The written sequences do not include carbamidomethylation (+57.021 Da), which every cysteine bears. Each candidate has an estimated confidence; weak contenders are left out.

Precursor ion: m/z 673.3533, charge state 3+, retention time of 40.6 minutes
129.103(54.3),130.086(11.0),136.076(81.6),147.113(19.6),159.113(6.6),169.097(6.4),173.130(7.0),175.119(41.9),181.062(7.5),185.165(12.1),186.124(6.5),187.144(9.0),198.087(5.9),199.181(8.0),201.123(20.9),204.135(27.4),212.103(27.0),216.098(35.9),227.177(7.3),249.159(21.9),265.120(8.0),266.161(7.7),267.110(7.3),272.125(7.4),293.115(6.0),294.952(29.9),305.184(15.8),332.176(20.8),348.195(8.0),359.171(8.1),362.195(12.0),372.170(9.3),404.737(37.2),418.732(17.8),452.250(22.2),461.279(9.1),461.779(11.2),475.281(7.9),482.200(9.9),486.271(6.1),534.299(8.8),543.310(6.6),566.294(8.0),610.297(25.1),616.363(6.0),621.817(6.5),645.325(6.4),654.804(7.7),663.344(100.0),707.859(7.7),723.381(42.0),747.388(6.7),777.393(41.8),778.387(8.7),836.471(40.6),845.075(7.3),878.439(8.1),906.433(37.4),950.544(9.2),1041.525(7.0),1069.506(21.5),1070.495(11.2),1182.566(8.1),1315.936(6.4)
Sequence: SQEHKIILYENPNFTGK - 0.99
PTMs: none
Molecular formula: C91H140N24O28
Monoisotopic mass: 2017.0269 Da
Precursor mass error: +5.5 ppm
Share of listed intensity explained: 68%
Protein match: Beta-crystallin B2 (CRYBB2, P43320)
Location: 104-120
Cleavage: one end was not made by the enzyme
Order not fixed by the main ion series: S1-Q2, E3-H4
Annotation:
129.103(54.3) = y1-H2O,130.086(11.0) = y1-NH3,136.076(81.6) = Y immonium,147.113(19.6) = y1,159.113(6.6) = unassigned,169.097(6.4) = unassigned,173.130(7.0) = unassigned,175.119(41.9) = unassigned,181.062(7.5) = unassigned,185.165(12.1) = unassigned,186.124(6.5) = y2-H2O,187.144(9.0) = unassigned,198.087(5.9) = b2-H2O,199.181(8.0) = int(II-CO),201.123(20.9) = unassigned,204.135(27.4) = y2,212.103(27.0) = int(NP),216.098(35.9) = b2,227.177(7.3) = int(II),249.159(21.9) = unassigned,265.120(8.0) = int(YE-CO),266.161(7.7) = int(HK),267.110(7.3) = int(EH),272.125(7.4) = unassigned,293.115(6.0) = int(YE),294.952(29.9) = unassigned,305.184(15.8) = y3,332.176(20.8) = y6++,348.195(8.0) = unassigned,359.171(8.1) = int(PNF),362.195(12.0) = b6++,372.170(9.3) = unassigned,404.737(37.2) = unassigned,418.732(17.8) = b7++,452.250(22.2) = y4,461.279(9.1) = unassigned,461.779(11.2) = unassigned,475.281(7.9) = b8++,482.200(9.9) = b4,486.271(6.1) = unassigned,534.299(8.8) = unassigned,543.310(6.6) = unassigned,566.294(8.0) = y5,610.297(25.1) = b5,616.363(6.0) = unassigned,621.817(6.5) = unassigned,645.325(6.4) = y6-H2O,654.804(7.7) = unassigned,663.344(100.0) = y6,707.859(7.7) = unassigned,723.381(42.0) = b6,747.388(6.7) = unassigned,777.393(41.8) = y7,778.387(8.7) = unassigned,836.471(40.6) = b7,845.075(7.3) = unassigned,878.439(8.1) = unassigned,906.433(37.4) = y8,950.544(9.2) = unassigned,1041.525(7.0) = unassigned,1069.506(21.5) = y9,1070.495(11.2) = unassigned,1182.566(8.1) = y10,1315.936(6.4) = unassigned

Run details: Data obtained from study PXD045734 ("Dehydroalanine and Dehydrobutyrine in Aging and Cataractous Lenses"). Sampled organism(s): Homo sapiens. Experimental condition: material: lens fiber cells; extract: urea-insoluble fraction; lens region: cortex. Enzyme: trypsin. Instrument: Q Exactive (fragmentation by HCD).